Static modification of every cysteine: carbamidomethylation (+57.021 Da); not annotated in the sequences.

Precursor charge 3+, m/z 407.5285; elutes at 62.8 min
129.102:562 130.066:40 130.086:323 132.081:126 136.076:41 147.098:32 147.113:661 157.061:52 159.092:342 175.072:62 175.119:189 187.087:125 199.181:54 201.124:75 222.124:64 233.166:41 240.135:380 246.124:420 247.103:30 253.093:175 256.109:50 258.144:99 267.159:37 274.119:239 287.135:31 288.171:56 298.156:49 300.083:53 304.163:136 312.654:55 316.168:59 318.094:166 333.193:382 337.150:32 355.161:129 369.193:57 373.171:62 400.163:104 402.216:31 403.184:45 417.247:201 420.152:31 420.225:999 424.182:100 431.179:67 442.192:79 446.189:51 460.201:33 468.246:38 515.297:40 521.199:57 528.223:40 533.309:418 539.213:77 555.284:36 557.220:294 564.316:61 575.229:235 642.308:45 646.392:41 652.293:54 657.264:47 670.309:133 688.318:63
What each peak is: y1 at 175.119, b2 at 253.093, y2-NH3 at 287.135, y2 at 304.163, b3 at 400.163, y3 at 417.247, b4 at 528.223, y4 at 564.316, b5 at 657.264
Candidate: DHFQEFIER
Match probability: 0.90
Bond coverage: 7 of 8 | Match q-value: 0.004 | Protein's organism: Bombyx mori

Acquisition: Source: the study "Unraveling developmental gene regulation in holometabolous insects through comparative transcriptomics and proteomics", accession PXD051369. Sample source (organism): Bombyx mori. Recorded for this sample: material: whole animal; time: egg, freshly laid (white); stage: egg. The protease used was trypsin. Instrument: Orbitrap Exploris 480 (fragmentation by HCD).